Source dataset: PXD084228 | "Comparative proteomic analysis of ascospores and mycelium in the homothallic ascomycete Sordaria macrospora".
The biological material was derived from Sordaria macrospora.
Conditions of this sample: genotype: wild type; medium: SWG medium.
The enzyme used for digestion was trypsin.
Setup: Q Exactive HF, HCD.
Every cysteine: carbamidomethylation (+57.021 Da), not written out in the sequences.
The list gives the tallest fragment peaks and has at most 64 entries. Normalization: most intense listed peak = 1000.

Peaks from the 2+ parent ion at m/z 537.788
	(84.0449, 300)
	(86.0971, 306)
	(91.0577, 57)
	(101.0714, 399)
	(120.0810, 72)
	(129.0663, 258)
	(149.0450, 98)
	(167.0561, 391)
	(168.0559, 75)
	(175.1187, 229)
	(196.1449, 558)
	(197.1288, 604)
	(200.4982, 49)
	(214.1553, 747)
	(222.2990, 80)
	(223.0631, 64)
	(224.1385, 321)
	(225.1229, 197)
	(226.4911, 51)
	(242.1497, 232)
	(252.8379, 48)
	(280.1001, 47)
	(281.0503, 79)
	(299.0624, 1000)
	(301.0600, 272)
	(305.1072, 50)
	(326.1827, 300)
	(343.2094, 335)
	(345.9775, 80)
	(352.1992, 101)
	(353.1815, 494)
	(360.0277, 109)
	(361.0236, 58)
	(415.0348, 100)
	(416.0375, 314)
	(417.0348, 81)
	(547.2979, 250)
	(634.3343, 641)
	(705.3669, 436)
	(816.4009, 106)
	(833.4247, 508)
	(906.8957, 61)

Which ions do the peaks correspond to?
y1 +R (175.1187) | y3 +PA (343.2094) | y5 +GF (547.2979) | y6 +S (634.3343) | y7 +A (705.3669) | y8 +Q (833.4247) | b2 +QI (242.1497) | y3-NH3 (326.1827) | y8-NH3 (816.4009) | b2-H2O (224.1385) | b2-NH3 (225.1229) | b3-H2O (352.1992) | a1 (101.0714) | a2 (214.1553) | Q-NH3 immonium (84.0449) | L/I immonium (86.0971) | F immonium (120.0810)

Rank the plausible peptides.
QIQASGFPAR (99%)